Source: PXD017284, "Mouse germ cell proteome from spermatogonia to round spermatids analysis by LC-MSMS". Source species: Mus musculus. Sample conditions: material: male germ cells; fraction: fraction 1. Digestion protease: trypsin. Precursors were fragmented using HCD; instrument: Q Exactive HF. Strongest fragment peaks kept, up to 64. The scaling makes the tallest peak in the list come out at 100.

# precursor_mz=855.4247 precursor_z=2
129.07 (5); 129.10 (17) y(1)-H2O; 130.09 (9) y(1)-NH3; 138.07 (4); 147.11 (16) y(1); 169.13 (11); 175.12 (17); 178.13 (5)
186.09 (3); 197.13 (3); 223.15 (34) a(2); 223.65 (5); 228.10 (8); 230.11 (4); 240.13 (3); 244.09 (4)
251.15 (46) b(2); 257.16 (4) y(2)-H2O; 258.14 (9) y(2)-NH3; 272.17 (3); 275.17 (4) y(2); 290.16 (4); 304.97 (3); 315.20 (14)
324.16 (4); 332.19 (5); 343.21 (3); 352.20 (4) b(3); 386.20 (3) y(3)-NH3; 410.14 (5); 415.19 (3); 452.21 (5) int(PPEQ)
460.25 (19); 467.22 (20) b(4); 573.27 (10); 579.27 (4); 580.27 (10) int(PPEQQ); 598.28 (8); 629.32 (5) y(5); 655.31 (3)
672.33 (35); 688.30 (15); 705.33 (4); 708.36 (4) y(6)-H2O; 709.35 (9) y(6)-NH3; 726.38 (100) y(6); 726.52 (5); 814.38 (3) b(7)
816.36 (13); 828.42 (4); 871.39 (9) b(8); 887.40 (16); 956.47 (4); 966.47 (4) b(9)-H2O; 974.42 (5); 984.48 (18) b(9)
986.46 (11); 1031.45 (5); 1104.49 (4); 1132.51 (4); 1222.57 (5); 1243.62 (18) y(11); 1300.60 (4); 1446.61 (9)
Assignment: HLTDPSYGIPPEQQK
P(correct): 99%
Not ruled out: n/a
Mods: none
Formula: C76H116N20O25
Monoisotopic mass: 1708.8420 Da
Cleavages seen: 9 of 14
Species: Mus musculus